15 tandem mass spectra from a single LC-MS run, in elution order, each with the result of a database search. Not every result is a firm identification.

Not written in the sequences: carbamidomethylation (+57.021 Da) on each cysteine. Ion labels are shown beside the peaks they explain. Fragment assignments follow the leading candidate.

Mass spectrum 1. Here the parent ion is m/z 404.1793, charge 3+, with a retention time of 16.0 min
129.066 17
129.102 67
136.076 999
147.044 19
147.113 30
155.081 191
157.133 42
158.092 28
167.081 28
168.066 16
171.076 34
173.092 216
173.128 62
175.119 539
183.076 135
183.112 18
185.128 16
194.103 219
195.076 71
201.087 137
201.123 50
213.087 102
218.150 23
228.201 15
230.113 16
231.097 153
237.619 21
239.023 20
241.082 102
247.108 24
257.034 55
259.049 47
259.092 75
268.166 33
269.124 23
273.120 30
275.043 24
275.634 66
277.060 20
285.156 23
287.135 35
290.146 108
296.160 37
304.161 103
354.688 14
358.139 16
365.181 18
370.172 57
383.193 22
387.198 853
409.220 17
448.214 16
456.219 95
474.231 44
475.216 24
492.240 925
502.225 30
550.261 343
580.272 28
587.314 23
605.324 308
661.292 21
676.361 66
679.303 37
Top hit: no confident match

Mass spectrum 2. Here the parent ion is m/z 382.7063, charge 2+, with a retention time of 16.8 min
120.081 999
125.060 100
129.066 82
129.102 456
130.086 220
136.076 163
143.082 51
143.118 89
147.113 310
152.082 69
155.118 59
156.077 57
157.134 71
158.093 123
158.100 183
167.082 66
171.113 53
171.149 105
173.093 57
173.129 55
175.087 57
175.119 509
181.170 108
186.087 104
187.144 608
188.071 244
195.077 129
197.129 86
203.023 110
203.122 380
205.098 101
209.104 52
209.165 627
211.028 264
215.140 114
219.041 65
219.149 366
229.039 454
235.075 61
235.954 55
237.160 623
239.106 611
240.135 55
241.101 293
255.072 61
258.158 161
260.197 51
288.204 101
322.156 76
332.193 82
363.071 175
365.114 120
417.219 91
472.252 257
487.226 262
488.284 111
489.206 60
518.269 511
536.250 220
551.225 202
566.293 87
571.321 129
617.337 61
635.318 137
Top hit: no confident match

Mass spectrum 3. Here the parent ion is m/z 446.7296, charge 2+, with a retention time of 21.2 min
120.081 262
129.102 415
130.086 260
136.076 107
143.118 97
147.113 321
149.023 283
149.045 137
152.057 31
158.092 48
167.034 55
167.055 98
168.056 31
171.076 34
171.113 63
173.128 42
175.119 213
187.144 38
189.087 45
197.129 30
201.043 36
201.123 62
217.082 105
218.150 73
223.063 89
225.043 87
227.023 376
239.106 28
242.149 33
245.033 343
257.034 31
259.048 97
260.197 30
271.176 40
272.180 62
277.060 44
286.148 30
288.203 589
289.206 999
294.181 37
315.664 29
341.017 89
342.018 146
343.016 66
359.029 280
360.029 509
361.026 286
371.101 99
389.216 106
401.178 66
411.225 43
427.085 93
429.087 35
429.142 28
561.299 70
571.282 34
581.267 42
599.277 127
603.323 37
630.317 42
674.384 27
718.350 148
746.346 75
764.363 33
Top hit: unknown

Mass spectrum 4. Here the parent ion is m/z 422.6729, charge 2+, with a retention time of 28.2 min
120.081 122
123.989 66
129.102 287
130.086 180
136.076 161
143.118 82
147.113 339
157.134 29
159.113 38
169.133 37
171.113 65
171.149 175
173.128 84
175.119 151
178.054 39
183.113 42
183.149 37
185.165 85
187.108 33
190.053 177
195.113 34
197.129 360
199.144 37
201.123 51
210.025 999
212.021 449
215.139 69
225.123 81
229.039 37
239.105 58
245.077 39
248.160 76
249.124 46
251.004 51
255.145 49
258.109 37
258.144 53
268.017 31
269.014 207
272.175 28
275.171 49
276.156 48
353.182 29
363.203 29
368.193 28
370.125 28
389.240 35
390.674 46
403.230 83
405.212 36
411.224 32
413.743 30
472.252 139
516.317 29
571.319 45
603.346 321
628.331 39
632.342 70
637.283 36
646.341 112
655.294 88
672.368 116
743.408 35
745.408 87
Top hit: unassigned

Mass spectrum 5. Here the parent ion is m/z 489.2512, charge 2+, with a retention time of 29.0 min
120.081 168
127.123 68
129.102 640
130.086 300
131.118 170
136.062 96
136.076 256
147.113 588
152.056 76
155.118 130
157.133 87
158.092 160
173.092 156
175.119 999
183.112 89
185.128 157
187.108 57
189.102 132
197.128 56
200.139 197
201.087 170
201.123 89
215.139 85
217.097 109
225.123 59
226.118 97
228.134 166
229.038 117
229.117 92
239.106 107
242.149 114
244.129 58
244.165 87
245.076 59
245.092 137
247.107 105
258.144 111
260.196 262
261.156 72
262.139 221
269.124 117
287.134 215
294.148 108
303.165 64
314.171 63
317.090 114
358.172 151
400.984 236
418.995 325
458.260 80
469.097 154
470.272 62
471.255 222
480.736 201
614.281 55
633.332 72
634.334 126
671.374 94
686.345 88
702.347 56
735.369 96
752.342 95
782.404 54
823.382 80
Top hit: no peptide assigned

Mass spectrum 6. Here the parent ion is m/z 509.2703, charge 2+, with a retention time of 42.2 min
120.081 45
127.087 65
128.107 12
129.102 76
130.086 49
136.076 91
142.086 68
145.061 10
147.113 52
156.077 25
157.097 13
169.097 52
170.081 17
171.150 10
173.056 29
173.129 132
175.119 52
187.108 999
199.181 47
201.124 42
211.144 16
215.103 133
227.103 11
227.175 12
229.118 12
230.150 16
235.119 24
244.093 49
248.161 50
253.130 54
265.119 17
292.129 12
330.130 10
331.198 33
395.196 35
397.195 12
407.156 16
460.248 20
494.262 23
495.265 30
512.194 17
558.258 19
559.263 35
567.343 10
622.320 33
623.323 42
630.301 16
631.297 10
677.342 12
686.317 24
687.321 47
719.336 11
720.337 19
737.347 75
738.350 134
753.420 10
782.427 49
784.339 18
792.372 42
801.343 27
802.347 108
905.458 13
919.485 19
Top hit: unassigned
Several fragments fit a peptide of similar m/z: DVDGAYM[Oxidation]TK, 2+, precursor 508.22. Ions: 147.11 y1, 215.10 b2, 248.16 y2, 330.13 b3, 395.20 y3, 558.26 y4, 686.32 y6, 801.34 y7

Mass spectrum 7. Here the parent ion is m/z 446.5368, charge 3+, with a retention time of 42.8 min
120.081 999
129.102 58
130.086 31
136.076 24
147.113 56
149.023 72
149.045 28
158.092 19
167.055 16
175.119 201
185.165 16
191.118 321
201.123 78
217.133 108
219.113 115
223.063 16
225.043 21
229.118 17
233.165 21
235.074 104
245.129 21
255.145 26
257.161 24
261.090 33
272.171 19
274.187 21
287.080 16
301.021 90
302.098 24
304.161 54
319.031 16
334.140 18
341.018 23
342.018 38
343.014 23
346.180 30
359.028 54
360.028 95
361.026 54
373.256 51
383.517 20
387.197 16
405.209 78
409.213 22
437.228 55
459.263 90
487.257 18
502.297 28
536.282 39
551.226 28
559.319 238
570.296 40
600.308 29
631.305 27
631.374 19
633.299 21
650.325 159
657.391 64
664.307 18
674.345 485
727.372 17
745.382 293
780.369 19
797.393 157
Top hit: no peptide assigned
Several fragments fit a peptide of similar m/z: FADGEVVR, 2+, precursor 446.73. Ions: 175.12 y1, 219.11 b2, 274.19 y2, 334.14 b3, 373.26 y3, 502.30 y4, 559.32 y5, 674.35 y6, 745.38 y7

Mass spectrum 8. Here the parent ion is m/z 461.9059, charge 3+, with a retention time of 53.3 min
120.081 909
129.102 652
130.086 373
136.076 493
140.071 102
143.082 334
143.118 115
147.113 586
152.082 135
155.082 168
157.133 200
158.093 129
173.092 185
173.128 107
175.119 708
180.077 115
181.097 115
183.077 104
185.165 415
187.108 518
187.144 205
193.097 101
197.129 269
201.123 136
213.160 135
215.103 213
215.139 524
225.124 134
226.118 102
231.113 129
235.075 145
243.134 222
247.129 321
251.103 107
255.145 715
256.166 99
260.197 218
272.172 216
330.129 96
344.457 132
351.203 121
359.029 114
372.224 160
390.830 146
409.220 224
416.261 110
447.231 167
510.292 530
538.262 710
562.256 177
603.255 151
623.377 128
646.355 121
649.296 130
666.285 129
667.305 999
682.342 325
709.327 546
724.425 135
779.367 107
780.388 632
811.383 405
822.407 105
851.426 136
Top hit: unidentified
Several fragments fit a peptide of similar m/z: AALEEFSR, 2+, precursor 461.73. Ions: 143.08 b2, 175.12 y1, 256.17 b3, 409.22 y3, 538.26 y4, 667.31 y5, 780.39 y6, 851.43 y7

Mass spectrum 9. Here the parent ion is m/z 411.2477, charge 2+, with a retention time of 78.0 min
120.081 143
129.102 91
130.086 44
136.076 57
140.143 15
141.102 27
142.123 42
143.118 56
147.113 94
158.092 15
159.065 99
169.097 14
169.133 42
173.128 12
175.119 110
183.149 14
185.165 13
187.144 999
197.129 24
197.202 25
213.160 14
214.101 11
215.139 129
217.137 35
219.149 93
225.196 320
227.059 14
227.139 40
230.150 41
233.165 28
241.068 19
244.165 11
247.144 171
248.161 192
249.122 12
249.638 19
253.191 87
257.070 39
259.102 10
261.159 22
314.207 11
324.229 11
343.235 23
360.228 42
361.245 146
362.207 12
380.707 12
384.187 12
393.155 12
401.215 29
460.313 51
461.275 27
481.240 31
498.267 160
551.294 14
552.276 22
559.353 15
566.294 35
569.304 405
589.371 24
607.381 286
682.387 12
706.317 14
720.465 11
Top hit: unidentified

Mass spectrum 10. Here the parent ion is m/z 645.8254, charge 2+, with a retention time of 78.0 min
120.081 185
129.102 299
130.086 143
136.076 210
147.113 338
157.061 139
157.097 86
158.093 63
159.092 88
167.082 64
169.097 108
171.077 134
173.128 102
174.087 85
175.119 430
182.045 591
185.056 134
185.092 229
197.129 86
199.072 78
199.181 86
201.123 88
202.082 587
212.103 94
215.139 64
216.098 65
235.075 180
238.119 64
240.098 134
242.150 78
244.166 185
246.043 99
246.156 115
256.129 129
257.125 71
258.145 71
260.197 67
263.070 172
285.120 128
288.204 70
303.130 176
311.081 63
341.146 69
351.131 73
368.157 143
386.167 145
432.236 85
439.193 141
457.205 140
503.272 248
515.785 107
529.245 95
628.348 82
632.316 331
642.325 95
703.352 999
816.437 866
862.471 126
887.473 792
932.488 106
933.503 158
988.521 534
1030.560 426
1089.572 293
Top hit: unassigned

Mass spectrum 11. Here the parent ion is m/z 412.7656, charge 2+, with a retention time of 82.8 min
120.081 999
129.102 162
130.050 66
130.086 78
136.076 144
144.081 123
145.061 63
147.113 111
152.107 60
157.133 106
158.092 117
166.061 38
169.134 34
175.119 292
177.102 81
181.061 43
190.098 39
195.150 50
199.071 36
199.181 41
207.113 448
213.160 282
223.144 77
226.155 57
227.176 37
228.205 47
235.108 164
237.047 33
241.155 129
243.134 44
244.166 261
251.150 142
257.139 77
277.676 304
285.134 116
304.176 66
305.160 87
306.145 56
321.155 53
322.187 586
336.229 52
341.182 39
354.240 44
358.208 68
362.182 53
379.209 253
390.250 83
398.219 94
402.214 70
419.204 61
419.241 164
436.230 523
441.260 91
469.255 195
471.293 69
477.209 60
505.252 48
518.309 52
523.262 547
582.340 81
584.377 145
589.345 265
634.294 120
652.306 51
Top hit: unknown

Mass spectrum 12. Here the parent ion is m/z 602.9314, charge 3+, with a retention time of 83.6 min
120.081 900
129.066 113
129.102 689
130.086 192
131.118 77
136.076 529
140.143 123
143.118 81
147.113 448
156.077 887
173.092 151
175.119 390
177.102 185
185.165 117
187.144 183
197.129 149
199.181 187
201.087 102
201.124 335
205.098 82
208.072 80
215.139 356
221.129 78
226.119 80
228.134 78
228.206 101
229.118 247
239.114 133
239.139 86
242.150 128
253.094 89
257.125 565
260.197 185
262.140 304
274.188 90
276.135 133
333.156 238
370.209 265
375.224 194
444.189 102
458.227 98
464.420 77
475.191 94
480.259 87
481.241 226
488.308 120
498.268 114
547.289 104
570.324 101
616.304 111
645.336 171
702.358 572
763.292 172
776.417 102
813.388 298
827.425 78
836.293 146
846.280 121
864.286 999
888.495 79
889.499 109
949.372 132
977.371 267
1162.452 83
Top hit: unassigned

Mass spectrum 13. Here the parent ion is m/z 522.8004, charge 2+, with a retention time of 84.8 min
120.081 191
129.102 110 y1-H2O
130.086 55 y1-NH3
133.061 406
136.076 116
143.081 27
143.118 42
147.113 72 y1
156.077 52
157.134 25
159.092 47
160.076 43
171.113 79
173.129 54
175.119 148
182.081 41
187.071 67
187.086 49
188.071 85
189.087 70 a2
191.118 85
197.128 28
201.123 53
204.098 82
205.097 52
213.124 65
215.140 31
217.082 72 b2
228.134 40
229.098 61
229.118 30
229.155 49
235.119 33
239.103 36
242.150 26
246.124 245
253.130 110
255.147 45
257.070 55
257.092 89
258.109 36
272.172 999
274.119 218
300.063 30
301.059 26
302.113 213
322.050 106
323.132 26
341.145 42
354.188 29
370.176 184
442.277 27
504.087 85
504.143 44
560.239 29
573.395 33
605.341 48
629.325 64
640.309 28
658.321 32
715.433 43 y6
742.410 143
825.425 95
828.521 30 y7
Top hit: SEIDLVQIK, 20%; else SELNLLVEK, 20%; else another sequence or form, 60%
More than one sequence is compatible with the scan.

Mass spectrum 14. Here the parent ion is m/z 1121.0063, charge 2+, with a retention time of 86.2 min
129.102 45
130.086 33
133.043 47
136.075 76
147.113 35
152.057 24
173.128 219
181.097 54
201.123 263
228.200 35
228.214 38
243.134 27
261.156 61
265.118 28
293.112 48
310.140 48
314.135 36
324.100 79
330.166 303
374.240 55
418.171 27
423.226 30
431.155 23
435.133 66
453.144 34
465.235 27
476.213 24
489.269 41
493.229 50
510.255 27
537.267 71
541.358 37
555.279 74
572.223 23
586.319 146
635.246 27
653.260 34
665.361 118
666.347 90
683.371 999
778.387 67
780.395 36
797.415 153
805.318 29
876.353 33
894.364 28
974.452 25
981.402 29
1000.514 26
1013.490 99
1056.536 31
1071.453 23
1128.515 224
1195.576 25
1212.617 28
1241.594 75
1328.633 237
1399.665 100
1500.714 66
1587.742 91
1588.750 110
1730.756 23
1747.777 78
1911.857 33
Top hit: none found

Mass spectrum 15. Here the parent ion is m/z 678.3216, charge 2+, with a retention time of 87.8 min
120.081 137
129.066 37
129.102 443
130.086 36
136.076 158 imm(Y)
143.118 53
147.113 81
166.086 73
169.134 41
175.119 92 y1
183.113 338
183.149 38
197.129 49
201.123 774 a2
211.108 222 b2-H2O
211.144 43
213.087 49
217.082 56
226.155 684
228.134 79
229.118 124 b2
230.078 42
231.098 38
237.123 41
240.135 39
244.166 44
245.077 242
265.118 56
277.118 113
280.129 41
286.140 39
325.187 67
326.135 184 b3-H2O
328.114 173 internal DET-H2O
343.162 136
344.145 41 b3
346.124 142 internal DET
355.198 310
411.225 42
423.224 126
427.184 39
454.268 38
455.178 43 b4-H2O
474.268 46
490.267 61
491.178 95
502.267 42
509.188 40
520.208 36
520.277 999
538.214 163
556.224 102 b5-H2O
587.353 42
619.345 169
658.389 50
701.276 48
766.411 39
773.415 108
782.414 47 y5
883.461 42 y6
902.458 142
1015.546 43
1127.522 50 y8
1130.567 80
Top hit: EVDETRKCYR, 75%; else another sequence or form, 25%

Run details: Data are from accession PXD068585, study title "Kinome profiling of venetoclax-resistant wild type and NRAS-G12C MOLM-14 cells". Sample species: Homo sapiens. The study asks how acute myeloid leukemia cells become resistant to venetoclax and gilteritinib, with RAS pathway stimulation as the suspected cause. Kinome profiling by multiplexed kinase inhibitor bead enrichment compared MOLM-14 cells with wild type or G12C-mutant NRAS, either treatment-naive or venetoclax resistant. The sample: strain: MOLM-14; material: cells; genotype: NRAS G12C; extract: multiplexed kinase inhibitor bead enrichment. enzyme=trypsin. Data were collected with HCD fragmentation on Q Exactive HF.